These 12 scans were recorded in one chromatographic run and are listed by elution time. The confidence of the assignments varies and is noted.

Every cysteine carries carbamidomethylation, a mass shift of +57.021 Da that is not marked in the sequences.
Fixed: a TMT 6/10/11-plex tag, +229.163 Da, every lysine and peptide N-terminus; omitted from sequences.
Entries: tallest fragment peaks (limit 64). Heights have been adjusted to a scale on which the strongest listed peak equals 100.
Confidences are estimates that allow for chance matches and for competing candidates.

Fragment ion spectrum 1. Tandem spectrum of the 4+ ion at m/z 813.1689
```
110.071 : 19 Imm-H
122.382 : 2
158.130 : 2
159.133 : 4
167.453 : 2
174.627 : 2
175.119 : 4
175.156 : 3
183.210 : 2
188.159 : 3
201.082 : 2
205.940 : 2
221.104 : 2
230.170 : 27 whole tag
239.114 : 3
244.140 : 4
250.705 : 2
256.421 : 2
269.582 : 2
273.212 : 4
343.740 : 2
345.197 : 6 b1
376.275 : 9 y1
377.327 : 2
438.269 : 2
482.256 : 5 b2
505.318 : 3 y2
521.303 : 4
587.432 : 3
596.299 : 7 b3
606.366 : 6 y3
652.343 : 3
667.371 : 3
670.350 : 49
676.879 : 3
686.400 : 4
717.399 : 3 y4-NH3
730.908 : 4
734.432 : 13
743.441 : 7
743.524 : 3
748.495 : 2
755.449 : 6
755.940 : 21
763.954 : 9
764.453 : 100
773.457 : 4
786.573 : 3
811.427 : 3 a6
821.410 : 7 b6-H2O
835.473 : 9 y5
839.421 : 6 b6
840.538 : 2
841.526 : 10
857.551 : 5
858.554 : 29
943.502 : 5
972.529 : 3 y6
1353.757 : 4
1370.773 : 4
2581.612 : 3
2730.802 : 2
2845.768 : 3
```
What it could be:
1. DHNVGSPPKSPTHAS(ph)PQHTQTEK at M+2 (tentative)
2. DHNVGSPPKS(ph)PTHASPQHTQTEK at M+2 (doubtful)
3. DHNVGSPPKSPT(ph)HASPQHTQTEK at M+2 (doubtful)
Positional isomers that this scan does not fully resolve.
Source protein: Bridge-like lipid transfer protein family member 3B (BLTP3B, A0JNW5)

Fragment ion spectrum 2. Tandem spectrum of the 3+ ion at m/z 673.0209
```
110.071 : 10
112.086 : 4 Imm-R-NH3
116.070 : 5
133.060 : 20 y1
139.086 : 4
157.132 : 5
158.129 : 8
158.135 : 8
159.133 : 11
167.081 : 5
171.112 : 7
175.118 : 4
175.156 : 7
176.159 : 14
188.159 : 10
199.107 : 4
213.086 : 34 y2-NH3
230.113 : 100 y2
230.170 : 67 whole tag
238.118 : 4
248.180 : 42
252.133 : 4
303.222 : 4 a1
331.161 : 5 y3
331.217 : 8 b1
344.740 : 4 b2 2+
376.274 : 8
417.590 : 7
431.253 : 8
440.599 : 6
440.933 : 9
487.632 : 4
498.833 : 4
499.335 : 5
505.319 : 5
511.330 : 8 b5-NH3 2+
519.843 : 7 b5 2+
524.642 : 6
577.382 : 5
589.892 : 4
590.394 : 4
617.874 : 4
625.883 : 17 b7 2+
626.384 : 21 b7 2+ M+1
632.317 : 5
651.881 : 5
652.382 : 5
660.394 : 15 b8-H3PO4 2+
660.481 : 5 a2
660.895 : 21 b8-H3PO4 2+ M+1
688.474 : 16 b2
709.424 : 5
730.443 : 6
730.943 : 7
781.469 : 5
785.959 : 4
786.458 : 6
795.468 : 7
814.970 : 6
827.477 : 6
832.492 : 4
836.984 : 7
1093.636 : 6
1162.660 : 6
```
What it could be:
1. TKPPRPDS(ph)PATTPN (confident)
Mods: phosphorylation on S8
Mass error: -1.9 ppm
Share of listed intensity explained: 53%
Source protein: ETS-related transcription factor Elf-1 (ELF1, P32519)

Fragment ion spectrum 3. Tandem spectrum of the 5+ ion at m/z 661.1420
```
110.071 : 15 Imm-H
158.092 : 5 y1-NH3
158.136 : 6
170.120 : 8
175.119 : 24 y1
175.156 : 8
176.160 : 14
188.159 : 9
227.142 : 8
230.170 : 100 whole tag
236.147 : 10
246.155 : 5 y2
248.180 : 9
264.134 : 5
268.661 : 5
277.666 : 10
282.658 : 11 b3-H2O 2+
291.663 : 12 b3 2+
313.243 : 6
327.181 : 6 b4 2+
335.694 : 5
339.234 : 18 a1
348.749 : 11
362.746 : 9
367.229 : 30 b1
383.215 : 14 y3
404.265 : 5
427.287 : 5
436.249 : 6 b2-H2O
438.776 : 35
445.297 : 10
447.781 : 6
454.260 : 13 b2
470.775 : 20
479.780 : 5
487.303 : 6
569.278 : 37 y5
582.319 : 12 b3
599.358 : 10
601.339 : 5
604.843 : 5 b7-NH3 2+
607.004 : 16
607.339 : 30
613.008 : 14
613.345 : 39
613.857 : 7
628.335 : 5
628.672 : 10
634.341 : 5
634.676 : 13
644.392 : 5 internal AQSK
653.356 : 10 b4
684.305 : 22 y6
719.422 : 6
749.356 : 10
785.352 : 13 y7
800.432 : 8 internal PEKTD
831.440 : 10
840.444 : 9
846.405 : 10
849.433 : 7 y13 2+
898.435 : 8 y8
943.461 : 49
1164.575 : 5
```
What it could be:
1. HSQAQSKPT(ph)TPEKTDLTN(deam)GEHAR (fairly confident)
Mods: phosphorylation on T9 and deamidation on N18
Mass error: +0.8 ppm
Share of listed intensity explained: 45%
Source protein: Brefeldin A-inhibited guanine nucleotide-exchange protein 2 (ARFGEF2, Q9Y6D5)

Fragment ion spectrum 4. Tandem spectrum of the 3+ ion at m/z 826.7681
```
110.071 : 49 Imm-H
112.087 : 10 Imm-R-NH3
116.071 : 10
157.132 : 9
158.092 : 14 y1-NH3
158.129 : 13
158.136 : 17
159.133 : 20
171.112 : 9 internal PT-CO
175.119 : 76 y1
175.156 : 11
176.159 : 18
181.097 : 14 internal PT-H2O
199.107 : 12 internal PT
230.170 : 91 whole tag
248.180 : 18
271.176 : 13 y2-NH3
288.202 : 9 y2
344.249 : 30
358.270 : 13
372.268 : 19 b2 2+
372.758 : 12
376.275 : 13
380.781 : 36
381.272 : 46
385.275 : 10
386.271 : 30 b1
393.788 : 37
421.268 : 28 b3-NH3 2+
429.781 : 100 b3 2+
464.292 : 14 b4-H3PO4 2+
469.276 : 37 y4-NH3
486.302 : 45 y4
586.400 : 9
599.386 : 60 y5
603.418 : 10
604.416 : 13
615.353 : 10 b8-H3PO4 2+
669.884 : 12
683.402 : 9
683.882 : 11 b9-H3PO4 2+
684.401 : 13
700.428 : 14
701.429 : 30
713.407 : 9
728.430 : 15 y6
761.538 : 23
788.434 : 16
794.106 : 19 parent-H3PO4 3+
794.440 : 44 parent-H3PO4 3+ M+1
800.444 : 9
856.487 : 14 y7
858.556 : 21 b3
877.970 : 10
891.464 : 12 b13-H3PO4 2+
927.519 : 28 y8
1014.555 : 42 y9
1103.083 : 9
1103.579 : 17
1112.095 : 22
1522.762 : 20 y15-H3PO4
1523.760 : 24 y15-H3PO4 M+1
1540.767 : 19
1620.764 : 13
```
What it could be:
1. RKN(deam)S(ph)TGSGHSAQELPTIR (fairly confident)
Mods: deamidation on N3 and phosphorylation on S4
Mass error: +1.3 ppm
Share of listed intensity explained: 61%
Source protein: Unconventional prefoldin RPB5 interactor 1 (URI1, O94763)

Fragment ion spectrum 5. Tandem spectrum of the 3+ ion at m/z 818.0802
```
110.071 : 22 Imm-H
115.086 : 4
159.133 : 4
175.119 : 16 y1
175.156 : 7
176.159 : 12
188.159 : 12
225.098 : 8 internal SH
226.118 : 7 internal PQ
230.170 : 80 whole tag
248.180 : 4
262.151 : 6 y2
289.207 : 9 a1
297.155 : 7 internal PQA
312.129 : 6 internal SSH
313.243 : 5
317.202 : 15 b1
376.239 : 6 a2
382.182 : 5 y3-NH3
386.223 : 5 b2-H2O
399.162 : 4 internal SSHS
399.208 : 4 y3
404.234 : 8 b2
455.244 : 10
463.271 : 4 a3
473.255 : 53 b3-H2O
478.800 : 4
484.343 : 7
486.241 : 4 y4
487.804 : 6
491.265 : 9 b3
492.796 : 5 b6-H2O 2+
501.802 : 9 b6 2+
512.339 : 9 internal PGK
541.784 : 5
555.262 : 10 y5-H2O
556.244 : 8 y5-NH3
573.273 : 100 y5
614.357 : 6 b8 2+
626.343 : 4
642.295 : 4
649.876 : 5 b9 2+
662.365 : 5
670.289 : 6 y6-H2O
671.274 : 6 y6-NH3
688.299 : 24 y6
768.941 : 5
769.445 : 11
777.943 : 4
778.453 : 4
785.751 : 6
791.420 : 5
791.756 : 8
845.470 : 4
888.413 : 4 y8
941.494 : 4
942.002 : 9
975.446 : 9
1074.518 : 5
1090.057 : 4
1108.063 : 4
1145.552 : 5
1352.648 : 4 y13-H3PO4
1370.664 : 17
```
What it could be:
1. SSSPGKPQAVS(ph)SLN(deam)SSHSR (fairly confident)
Mods: phosphorylation on S11 and deamidation on N14
Mass error: +1.1 ppm
Share of listed intensity explained: 71%
Source protein: AF4/FMR2 family member 4 (AFF4, Q9UHB7)

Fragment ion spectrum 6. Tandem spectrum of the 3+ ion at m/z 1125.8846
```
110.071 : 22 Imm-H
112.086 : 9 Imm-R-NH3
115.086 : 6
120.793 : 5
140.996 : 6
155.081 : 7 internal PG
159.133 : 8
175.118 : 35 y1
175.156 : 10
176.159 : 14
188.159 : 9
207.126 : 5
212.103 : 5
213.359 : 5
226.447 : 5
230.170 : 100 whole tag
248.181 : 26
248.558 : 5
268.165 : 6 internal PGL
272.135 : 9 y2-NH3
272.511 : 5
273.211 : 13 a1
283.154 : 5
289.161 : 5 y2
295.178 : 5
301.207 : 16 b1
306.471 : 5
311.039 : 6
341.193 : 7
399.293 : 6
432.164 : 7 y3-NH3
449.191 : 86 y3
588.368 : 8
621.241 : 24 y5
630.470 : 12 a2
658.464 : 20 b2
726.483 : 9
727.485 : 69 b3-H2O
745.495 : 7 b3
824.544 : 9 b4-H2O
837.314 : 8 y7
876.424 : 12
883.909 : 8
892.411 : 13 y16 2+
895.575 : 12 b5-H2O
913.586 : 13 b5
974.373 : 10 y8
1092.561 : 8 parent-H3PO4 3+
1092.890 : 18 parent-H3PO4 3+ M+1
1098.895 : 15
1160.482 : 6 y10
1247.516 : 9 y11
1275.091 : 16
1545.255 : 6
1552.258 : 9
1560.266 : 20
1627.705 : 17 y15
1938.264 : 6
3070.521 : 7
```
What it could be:
1. AKSPAPGLAS(ph)GDRPPSVSSVHSEGDCNR at M+2 (tentative)
2. AKS(ph)PAPGLASGDRPPSVSSVHSEGDCNR at M+2 (tentative)
Positional isomers that this scan does not fully resolve.
Source protein: Nuclear receptor corepressor 2 (NCOR2, Q9Y618)

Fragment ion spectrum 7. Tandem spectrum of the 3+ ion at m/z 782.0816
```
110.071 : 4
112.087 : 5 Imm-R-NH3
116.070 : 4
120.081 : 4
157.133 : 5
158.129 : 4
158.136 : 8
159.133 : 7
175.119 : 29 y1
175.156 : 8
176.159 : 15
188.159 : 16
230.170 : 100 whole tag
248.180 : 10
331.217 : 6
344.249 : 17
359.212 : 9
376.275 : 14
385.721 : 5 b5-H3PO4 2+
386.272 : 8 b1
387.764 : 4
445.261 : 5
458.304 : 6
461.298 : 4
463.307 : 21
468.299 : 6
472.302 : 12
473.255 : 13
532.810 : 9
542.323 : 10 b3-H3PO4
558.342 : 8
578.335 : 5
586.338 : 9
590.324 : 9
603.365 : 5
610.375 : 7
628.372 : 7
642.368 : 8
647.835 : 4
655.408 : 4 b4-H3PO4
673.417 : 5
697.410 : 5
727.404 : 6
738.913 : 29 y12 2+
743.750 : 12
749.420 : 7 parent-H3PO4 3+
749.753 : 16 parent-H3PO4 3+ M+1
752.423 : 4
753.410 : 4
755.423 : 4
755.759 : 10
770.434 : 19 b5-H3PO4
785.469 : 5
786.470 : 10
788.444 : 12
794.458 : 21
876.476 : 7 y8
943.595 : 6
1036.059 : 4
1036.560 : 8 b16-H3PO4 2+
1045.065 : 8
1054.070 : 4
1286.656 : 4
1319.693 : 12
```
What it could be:
1. RS(ph)SLN(deam)GKGESSLTALER (fairly confident)
Mods: phosphorylation on S2 and deamidation on N5
Mass error: +1.2 ppm
Share of listed intensity explained: 38%
Source protein: Cell division cycle-associated protein 2 (CDCA2, Q69YH5)

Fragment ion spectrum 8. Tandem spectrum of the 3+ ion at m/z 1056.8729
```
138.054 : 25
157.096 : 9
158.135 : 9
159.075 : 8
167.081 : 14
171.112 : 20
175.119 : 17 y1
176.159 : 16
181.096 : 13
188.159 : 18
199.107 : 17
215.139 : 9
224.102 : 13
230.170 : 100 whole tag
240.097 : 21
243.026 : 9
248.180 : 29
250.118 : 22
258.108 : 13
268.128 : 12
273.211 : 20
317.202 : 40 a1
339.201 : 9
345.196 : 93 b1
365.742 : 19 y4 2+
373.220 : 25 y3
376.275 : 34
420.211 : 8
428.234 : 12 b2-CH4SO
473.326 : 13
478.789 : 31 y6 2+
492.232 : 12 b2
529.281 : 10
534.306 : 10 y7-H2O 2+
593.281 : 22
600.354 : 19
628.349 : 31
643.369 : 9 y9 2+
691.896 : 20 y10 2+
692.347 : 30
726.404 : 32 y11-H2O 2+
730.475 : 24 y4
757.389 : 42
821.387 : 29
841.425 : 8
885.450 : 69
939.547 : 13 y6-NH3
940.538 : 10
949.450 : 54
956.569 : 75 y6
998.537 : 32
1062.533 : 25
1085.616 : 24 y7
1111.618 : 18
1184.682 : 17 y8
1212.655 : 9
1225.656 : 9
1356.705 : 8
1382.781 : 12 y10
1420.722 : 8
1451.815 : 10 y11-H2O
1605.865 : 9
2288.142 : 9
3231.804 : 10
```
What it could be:
1. N(deam)M(ox)T(ph)VEQLLTGSPTSPTVEPEKPTR at M+1 (fairly confident)
Mods: deamidation on N1, oxidation on M2 and phosphorylation on T3
Share of listed intensity explained: 42%
Source protein: (E3-independent) E2 ubiquitin-conjugating enzyme (UBE2O, Q9C0C9)

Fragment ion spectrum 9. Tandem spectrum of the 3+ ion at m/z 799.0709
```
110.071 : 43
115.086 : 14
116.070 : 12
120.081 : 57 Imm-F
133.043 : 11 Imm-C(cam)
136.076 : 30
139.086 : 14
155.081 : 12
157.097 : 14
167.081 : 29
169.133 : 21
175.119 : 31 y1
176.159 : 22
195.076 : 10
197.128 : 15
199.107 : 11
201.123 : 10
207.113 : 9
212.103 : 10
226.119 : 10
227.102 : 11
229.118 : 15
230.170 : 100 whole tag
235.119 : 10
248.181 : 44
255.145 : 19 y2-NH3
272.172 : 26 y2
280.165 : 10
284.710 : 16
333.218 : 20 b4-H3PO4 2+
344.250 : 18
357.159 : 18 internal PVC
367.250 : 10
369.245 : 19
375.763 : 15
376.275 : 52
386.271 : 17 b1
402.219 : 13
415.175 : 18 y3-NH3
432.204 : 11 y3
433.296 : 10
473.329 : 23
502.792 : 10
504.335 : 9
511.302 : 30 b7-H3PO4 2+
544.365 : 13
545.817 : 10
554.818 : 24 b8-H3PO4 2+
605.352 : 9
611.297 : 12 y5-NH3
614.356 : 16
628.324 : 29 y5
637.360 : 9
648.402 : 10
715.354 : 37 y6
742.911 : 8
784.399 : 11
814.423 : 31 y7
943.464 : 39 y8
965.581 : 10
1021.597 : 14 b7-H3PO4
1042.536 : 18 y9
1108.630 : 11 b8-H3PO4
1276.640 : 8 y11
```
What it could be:
1. RPLS(ph)IQDSFVEVSPVCPR (confident)
Mods: phosphorylation on S4
Mass error: -2.5 ppm
Share of listed intensity explained: 47%
Source protein: Semaphorin-4B (SEMA4B, Q9NPR2)

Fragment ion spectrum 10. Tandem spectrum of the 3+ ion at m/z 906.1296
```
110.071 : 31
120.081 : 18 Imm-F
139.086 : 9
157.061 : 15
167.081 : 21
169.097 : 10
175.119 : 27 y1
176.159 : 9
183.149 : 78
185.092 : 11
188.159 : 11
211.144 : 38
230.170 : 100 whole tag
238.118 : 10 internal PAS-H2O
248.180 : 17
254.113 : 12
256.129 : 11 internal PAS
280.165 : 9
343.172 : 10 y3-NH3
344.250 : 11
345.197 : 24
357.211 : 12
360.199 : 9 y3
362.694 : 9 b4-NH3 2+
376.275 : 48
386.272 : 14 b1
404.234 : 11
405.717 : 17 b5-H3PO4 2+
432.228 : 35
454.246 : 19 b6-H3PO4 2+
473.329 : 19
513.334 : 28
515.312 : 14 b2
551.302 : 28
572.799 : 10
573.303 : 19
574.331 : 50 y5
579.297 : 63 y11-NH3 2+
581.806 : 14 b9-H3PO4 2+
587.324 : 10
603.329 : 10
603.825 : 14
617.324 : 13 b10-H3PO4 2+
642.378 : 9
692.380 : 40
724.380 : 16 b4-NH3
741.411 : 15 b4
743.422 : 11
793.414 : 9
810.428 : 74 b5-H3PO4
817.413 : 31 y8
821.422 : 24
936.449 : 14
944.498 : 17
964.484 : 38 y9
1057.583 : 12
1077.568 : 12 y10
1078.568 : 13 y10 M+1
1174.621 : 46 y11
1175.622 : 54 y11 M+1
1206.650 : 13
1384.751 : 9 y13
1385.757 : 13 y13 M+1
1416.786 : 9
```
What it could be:
1. REPES(ph)PPASAPIPLFGADTIGQR at M+1 (confident)
Mods: phosphorylation on S5
Share of listed intensity explained: 50%
Source protein: Tetratricopeptide repeat protein 28 (TTC28, Q96AY4)

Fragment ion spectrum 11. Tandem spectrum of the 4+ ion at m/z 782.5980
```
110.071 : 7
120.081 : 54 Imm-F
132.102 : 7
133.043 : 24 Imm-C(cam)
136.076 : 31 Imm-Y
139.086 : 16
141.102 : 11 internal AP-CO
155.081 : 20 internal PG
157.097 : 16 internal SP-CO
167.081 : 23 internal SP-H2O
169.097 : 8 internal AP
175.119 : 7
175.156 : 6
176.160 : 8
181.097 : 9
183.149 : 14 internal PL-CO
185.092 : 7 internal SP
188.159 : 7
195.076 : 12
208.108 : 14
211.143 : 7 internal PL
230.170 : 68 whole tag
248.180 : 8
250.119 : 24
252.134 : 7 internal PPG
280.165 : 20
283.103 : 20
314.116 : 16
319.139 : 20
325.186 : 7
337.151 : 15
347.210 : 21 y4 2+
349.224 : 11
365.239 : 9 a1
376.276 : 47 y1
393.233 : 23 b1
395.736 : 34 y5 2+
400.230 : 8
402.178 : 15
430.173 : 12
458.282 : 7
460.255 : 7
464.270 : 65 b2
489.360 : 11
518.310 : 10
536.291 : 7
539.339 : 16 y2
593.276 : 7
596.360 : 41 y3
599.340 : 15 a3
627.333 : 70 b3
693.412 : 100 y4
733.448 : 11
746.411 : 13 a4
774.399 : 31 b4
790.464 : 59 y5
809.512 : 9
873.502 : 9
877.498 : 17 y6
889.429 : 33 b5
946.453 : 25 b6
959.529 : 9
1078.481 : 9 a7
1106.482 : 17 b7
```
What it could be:
1. YAYFN(deam)GCS(ph)S(ph)PTAPLSPM(ox)SPPGYK (fairly confident)
Mods: deamidation on N5, phosphorylation on S8, phosphorylation on S9 and oxidation on M17
Mass error: +2.1 ppm
Share of listed intensity explained: 73%
Source protein: Gap junction alpha-1 protein (GJA1, P17302)

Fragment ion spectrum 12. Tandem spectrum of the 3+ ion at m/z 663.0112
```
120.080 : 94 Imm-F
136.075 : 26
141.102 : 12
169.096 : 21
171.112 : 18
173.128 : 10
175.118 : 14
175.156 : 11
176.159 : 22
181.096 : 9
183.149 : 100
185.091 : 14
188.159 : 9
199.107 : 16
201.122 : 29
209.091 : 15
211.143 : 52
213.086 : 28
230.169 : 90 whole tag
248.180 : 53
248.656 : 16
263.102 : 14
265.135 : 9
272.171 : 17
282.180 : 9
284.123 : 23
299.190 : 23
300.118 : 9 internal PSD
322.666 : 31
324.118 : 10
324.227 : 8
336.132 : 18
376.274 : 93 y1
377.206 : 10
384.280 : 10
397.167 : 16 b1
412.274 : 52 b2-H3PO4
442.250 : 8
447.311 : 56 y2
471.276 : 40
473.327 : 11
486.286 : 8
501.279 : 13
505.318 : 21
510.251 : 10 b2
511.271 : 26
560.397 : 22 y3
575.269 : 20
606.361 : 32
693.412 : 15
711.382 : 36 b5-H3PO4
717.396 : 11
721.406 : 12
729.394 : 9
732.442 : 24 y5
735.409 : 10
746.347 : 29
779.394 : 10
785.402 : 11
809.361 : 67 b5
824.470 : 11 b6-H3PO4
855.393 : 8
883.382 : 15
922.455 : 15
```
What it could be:
1. S(ph)LPSDLAFN(deam)GDLAK (leaning)
2. S(ph)LPSDLAFNGDLAK at M+1 (doubtful)
A deamidated peptide is hard to tell from a heavier isotope of the unmodified one.
Source protein: 182 kDa tankyrase-1-binding protein (TNKS1BP1, Q9C0C2)

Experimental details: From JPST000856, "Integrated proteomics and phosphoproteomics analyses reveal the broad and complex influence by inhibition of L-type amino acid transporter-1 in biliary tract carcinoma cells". Sample: Homo sapiens. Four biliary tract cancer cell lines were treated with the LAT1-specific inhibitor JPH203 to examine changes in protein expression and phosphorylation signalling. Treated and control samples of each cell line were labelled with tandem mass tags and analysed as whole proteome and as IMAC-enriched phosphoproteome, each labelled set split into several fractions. Recorded for this sample: strain: KKU-100; material: biliary tract cancer cells; extract: IMAC phosphopeptide enrichment. The protein sample was treated with trypsin for digestion. Which instrument? Q Exactive.